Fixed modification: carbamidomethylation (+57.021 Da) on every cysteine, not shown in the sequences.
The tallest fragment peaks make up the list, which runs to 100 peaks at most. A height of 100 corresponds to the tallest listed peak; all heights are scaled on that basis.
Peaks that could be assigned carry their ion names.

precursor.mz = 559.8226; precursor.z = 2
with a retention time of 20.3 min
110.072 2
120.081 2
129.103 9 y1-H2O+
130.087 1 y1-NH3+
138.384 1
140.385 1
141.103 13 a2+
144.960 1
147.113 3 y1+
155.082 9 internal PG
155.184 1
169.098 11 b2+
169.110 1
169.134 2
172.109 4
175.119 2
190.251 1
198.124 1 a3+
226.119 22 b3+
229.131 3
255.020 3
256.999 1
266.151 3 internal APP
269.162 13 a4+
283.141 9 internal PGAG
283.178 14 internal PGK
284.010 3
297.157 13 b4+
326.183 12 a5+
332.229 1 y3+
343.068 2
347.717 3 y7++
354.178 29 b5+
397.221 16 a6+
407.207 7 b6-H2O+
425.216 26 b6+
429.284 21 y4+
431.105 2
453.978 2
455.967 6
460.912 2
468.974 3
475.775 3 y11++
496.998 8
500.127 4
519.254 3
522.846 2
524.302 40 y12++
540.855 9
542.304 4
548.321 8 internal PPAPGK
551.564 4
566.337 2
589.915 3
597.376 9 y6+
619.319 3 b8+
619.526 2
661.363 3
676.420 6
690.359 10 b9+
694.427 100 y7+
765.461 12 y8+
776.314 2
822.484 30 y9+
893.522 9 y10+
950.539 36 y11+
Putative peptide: APGAGAPPAPGKK [0.99]
Chemical formula: C50H83N15O14 | Monoisotopic mass: 1117.6244 Da | Organism: Homo sapiens | Measured neutral mass: 1117.631 Da | Order not shown by the fragments: G11-K12

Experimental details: organism=Homo sapiens. The technique used to fragment the peptides was HCD.